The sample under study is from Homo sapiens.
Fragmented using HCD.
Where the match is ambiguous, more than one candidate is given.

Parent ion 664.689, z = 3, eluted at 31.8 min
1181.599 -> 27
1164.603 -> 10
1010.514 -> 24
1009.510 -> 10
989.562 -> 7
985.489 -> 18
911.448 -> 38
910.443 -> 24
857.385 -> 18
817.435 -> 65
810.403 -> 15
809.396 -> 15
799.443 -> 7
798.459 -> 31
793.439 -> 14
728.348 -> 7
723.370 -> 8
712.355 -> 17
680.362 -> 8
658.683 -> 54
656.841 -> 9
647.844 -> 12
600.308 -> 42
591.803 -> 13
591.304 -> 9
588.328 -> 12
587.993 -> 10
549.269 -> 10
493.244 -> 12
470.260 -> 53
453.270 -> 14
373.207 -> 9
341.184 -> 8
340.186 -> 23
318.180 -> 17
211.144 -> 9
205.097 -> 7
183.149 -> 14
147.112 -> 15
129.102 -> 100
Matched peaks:
* 147.112 = y(1)+ +K
* 373.207 = y(3)+ +PE
* 470.260 = y(4)+ +P
* 728.348 = y(6)+ +EE
* 857.385 = y(7)+ +E
* 985.489 = y(8)+ +K
* 493.244 = y(8)++
* 1181.599 = y(10)+ +PV
* 591.304 = y(10)++
* 647.844 = y(11)++ +L
* 817.435 = y(14)++ +PIE
* 587.993 = y(15)+++ +K
* 129.102 = y(1)-H2O+
* 341.184 = b(3)-H2O+
* 680.362 = b(6)-H2O+
* 793.439 = b(7)-H2O+
* 989.562 = b(9)-H2O+
* 658.683 = parent-H2O+++
* 183.149 = PI-CO internal
* 211.144 = PI internal
* 340.186 = PIE internal
* 453.270 = PIEL internal
* 588.328 = y(15)+++ 13C
Sequences that fit: {"ETKPIELPVKEEEPPEK": "confident"}
Modified residues: none; Molecular formula: C89H146N20O31; Monoisotopic mass: 1991.0463 Da; Intensity explained: 64%; Bond coverage: 10 of 16; Organism: Homo sapiens; Observed mass: 1991.045 Da; Order not fixed by the main ion series: E1-T2, P4-E6, P8-V9, P15-E16